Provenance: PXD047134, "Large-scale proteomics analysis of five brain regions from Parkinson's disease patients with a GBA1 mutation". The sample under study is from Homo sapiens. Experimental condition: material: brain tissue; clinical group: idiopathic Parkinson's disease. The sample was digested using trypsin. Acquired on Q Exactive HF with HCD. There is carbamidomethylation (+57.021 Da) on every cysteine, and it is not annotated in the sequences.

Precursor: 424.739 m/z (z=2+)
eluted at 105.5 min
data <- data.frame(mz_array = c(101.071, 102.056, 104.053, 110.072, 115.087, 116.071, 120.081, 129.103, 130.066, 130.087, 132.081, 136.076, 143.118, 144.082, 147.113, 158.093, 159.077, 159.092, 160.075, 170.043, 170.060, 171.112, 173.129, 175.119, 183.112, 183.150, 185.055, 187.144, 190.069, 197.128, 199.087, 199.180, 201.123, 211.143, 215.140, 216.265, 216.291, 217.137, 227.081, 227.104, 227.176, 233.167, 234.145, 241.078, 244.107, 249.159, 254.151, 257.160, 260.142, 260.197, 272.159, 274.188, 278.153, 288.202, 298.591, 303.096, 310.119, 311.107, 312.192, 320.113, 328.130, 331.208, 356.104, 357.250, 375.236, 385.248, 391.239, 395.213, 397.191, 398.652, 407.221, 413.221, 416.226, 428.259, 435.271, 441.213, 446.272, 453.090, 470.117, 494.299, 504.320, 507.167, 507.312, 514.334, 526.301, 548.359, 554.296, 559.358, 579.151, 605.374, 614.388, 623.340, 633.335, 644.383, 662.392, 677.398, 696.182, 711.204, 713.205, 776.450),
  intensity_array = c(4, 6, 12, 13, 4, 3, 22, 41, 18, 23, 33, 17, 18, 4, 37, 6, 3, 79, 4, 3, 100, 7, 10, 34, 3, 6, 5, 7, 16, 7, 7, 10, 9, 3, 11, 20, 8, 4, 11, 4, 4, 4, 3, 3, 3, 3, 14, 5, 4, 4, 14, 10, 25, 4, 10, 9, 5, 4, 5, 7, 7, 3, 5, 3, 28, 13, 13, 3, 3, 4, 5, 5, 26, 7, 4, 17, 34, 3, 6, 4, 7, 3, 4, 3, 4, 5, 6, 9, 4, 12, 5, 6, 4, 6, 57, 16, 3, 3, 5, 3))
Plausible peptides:
  WGTLLMK - near certain
Mods: none
Chemical formula: C40H65N9O9S
Theoretical neutral mass: 847.4626 Da
Protein: Anoctamin-10 (ANO10, Q9NW15)
Residues: 272-278
Taxon: Homo sapiens
Measured neutral mass: 847.463 Da
Order not fixed by the main ion series: none
Explained peaks:
- y1, 147.113
- y2, 278.153
- y3, 391.239
- y4, 504.320
- y5, 605.374
- y6, 662.392
- b2, 244.107
- y1-H2O, 129.103
- y1-NH3, 130.087
- y2-H2O, 260.142
- y6-H2O, 644.383
- parent-NH3²⁺, 416.226
- internal-GTL-H2O, 254.151
- internal-GTL, 272.159
- internal-GTLL, 385.248
- M immonium, 104.053
- W immonium, 159.092